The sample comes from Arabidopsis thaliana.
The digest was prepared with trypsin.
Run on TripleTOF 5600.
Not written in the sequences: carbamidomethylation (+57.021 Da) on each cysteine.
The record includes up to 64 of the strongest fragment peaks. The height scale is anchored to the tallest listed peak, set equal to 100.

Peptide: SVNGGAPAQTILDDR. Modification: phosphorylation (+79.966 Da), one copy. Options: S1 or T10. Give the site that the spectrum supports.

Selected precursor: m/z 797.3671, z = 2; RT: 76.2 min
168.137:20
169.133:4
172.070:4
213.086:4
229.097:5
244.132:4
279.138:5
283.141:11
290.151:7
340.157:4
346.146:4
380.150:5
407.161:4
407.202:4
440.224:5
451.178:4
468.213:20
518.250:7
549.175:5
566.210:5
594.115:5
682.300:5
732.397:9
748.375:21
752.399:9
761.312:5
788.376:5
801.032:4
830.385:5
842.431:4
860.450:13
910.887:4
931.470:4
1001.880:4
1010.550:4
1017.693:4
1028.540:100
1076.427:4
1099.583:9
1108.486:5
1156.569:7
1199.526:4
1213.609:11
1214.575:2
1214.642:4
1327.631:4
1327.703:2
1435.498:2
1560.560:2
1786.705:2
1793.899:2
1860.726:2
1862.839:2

Take y7 at 860.450, y9 at 1028.540 and y12 at 1213.609: this evidence fits S1 and not T10. site: S1 | peptide: S(ph)VNGGAPAQTILDDR.

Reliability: 99%
Matched peaks:
b3-H3PO4	283.141
y2	290.151
b4-H3PO4	340.157
b6-H3PO4	468.213
y4	518.250
b6-NH3	549.175
y6	732.397
prec-H3PO4^2	748.375
prec-H2O^2	788.376
y7-H2O	842.431
y7	860.450
y8	931.470
y9	1028.540
y10	1099.583
y12	1213.609